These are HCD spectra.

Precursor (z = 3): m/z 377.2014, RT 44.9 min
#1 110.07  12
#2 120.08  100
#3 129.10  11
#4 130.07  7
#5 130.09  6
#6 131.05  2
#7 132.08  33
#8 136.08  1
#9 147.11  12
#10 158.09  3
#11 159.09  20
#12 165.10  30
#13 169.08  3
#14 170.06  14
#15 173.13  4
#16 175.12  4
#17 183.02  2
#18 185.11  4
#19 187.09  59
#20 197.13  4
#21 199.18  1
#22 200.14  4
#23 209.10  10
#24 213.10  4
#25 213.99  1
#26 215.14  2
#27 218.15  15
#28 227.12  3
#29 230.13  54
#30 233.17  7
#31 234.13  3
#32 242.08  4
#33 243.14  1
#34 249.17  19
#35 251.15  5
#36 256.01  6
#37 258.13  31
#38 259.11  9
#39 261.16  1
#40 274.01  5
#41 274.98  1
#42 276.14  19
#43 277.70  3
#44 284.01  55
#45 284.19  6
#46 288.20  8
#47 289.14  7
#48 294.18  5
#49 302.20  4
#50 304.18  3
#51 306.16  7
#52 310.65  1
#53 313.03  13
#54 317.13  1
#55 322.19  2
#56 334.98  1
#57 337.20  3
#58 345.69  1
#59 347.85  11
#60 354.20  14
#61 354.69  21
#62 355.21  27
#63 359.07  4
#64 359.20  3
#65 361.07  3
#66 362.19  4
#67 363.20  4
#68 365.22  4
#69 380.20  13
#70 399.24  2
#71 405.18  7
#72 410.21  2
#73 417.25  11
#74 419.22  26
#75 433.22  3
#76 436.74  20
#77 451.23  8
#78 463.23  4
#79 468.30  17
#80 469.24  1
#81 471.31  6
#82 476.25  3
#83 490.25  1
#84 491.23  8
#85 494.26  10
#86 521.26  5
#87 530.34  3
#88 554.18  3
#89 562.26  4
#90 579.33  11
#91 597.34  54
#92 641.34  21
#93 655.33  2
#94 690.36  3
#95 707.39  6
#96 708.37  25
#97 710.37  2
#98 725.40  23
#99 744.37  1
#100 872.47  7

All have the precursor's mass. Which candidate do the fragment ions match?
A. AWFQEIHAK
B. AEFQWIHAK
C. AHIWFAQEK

Option A, AWFQEIHAK.

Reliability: firm, 99%
Peak annotations:
110.07  imm H
120.08  imm F
129.10  y1-H2O
130.09  y1-NH3
147.11  y1
159.09  imm W
200.14  y2-H2O
209.10  internal HA
215.14  internal EI-CO
218.15  y2
230.13  a2
243.14  internal EI
251.15  internal IH
258.13  b2
276.14  internal FQ
322.19  internal IHA
337.20  y3-H2O
354.20  y6-H2O++
354.69  y6-NH3++
355.21  y3
362.19  internal EIH-H2O
363.20  y6++
380.20  internal EIH
405.18  internal FQE
436.74  y7++
451.23  internal EIHA
468.30  y4
521.26  y8-NH3++
579.33  y5-H2O
597.34  y5
707.39  y6-H2O
708.37  y6-NH3
725.40  y6
872.47  y7